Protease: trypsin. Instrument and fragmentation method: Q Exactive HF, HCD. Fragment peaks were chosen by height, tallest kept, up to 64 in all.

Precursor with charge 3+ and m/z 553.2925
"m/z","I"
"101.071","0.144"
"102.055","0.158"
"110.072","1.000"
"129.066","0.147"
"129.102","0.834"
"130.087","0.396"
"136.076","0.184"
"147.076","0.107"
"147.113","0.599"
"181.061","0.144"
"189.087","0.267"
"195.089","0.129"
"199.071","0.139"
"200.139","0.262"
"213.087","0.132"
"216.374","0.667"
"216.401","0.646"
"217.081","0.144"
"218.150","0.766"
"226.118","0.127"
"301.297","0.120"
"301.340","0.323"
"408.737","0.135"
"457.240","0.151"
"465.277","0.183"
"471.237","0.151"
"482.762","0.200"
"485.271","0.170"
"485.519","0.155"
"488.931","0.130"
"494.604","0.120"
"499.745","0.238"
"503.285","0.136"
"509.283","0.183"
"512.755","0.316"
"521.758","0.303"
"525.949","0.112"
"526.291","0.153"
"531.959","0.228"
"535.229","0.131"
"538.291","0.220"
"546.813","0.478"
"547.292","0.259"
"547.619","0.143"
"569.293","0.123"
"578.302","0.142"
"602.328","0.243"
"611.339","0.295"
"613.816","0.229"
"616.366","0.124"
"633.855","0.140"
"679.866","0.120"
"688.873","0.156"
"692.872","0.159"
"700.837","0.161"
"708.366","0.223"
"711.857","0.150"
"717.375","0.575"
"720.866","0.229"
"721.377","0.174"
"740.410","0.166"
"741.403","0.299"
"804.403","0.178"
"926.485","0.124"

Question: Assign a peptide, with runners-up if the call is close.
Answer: RQM[Oxidation]LTASHTLAVDAK
Conf.: 99%

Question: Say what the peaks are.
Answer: 147.113 -> y1; 218.150 -> y2; 503.285 -> y5; 616.366 -> y6; 717.375 -> b6; 804.403 -> b7; 471.237 -> b8^2+; 521.758 -> b9^2+; 578.302 -> b10^2+; 613.816 -> b11^2+; 720.866 -> b13^2+; 129.102 -> y1-H2O; 130.087 -> y1-NH3; 200.139 -> y2-H2O; 485.271 -> y5-H2O; 740.410 -> b7-CH4SO; 512.755 -> b9-H2O^2+; 569.293 -> b10-H2O^2+; 711.857 -> b13-H2O^2+; 531.959 -> parent-CH4SO^3+; 547.292 -> parent-H2O^3+; 547.619 -> parent-NH3^3+; 101.071 -> imm Q; 110.072 -> imm H

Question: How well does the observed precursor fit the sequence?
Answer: The calculated m/z is 553.2945, so the error is -3.7 ppm.

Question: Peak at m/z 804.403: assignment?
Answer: The peak at m/z 804.403 belongs to b7, i.e. the first 7 residues (RQMLTAS), charge 1+.